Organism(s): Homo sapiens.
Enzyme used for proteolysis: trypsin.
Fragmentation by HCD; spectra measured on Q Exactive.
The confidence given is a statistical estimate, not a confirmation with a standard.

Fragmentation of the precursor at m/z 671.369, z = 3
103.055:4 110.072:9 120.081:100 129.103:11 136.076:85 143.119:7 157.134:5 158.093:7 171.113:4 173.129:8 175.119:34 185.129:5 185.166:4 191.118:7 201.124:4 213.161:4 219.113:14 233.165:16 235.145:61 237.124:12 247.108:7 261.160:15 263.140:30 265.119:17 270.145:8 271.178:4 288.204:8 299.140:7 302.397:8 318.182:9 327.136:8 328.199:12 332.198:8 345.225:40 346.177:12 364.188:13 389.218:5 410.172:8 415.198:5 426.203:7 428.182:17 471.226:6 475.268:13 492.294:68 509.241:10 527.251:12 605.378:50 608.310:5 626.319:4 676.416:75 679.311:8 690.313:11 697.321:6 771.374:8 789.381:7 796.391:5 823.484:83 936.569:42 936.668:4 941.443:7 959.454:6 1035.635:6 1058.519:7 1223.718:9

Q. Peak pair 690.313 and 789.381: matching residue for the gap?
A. The interval measures 99.068 and matches valine (V), residue mass 99.068.

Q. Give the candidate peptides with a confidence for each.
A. VYTYYVSTVLFAIFGIR
Match confidence: 99%

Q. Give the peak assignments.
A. 120.081: immonium F, 136.076: immonium Y, 823.484: y7, 676.416: y6, 492.294: y4, 235.145: a2, 605.378: y5, 936.569: y8, 345.225: y3, 175.119: y1, 263.140: b2, 265.119: YT internal, 428.182: YTY internal, 233.165: LF-CO internal, 261.160: LF internal, 219.113: FA internal, 475.268: y4-NH3, 364.188: b3, 237.124: YT-CO internal, 328.199: y3-NH3, 527.251: b4, 346.177: b3-H2O, 690.313: b5, 509.241: b4-H2O, 1223.718: y11, 318.182: IFG internal, 327.136: YY internal, 332.198: LFA internal, 410.172: YTY-H2O internal, 288.204: y2, 771.374: b6-H2O, 173.129: TV-CO internal, 143.119: GI-CO internal, 191.118: FA-CO internal, 247.108: YT-H2O internal, 426.203: YYV internal, 789.381: b6, 1058.519: b9-H2O, 158.093: y1-NH3, 299.140: YY-CO internal, 1035.635: y9, 959.454: b8-H2O, 157.134: AI-CO internal, 389.218: AIFG internal, 185.129: AI internal, 201.124: TV internal, 271.178: y2-NH3, 171.113: GI internal, 185.166: VL-CO internal, 213.161: VL internal